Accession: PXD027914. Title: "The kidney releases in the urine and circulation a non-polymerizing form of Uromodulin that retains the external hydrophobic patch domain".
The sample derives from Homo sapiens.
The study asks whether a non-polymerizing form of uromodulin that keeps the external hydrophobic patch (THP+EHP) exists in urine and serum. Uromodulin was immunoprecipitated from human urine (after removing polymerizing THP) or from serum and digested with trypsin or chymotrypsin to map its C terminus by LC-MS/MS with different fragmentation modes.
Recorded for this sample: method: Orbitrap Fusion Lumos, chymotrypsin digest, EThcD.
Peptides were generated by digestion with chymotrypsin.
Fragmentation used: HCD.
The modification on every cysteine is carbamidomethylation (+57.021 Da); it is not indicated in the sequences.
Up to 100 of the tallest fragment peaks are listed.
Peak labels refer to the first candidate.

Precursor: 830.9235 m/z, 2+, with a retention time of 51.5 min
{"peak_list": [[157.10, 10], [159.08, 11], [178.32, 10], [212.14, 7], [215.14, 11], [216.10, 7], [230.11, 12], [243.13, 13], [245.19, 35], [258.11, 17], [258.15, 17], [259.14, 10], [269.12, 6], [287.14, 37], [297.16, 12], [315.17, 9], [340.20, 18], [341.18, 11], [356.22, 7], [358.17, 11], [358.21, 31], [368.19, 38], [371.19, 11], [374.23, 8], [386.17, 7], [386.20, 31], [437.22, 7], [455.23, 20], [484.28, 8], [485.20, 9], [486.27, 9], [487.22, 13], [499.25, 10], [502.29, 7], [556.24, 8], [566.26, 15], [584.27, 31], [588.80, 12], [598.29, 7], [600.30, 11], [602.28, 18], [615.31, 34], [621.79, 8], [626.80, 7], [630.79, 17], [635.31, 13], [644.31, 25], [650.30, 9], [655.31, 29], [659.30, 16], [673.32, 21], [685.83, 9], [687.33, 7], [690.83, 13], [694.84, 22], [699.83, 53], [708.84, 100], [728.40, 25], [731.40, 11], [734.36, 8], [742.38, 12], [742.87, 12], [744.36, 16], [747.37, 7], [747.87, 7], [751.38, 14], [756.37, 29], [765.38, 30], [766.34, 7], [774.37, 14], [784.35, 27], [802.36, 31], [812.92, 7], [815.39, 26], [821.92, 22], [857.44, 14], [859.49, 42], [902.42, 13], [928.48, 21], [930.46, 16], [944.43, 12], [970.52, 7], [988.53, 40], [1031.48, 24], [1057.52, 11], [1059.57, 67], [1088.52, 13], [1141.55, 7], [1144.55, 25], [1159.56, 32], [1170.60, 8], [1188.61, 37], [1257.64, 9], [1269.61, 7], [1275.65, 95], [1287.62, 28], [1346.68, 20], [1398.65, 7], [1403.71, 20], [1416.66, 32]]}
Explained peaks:
| m/z | ion |
|---|---|
| 245.19 | y2 |
| 374.23 | y3 |
| 502.29 | y4 |
| 731.40 | y7 |
| 859.49 | y8 |
| 988.53 | y9 |
| 1059.57 | y10 |
| 1188.61 | y11 |
| 1275.65 | y12 |
| 1346.68 | y13 |
| 1403.71 | y14 |
| 157.10 | b2 |
| 258.15 | b3 |
| 315.17 | b4 |
| 386.20 | b5 |
| 602.28 | b7 |
| 673.32 | b8 |
| 802.36 | b9 |
| 930.46 | b10 |
| 1088.52 | b12 |
| 1159.56 | b13 |
| 1287.62 | b14 |
| 644.31 | b14^2 |
| 1416.66 | b15 |
| 708.84 | b15^2 |
| 765.38 | b16^2 |
| 356.22 | y3-H2O |
| 484.28 | y4-H2O |
| 970.52 | y9-H2O |
| 1170.60 | y11-H2O |
| 1257.64 | y12-H2O |
| 297.16 | b4-H2O |
| 368.19 | b5-H2O |
| 455.23 | b6-H2O |
| 584.27 | b7-H2O |
| 655.31 | b8-H2O |
| 784.35 | b9-H2O |
| 1141.55 | b13-H2O |
| 1269.61 | b14-H2O |
| 635.31 | b14-H2O^2 |
| 1398.65 | b15-H2O |
| 699.83 | b15-H2O^2 |
| 756.37 | b16-H2O^2 |
| 358.21 | a5 |
| 774.37 | a9 |
| 821.92 | parent-H2O^2 |
| 159.08 | int. GT |
| 215.14 | int. EL-CO |
| 216.10 | int. GTG |
| 230.11 | int. TGA |
| 243.13 | int. EL |
| 258.11 | int. QE |
| 287.14 | int. GTGA |
| 358.17 | int. TGAQ |
| 371.19 | int. QEL |
| 386.17 | int. GAQE |
Top candidate: VGTGASEAEKTGAQELL (confidence 0.99)
Mods: none
Theoretical neutral mass: 1659.8315 Da
Precursor mass error: +0.5 ppm
Explained intensity: 70%
Bond coverage: 14 of 16
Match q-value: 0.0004
Residues the ladder does not order: V1-G2, T11-G12